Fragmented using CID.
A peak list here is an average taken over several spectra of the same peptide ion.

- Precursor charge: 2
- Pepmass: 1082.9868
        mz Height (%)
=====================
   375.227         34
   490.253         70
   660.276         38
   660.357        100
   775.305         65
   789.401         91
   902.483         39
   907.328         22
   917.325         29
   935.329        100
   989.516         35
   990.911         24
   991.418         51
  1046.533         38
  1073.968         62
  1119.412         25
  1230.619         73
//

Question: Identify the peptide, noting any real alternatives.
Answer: ALDGSSEDC(cam)PSGSIEGLDLSR
Chance of being right: 99%
Also possible: n/a

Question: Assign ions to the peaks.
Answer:
m/z 660.357: y6
m/z 935.329: b9
m/z 789.401: y7
m/z 1230.619: y12
m/z 490.253: y4
m/z 775.305: b8
m/z 1073.968: precursor-H2O²⁺
m/z 991.418: y19²⁺ iso1
m/z 902.483: y8
m/z 660.276: b7
m/z 1046.533: y10
m/z 989.516: y9
m/z 375.227: y3
m/z 917.325: b9-H2O
m/z 1119.412: b11
m/z 990.911: y19²⁺
m/z 907.328: a9

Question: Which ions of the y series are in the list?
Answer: y3, y4, y6, y7, y8, y9, y10, y12 and y19.

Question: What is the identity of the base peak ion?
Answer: m/z 660.357, ion y6, the last 6 residues (GLDLSR), charge 1+.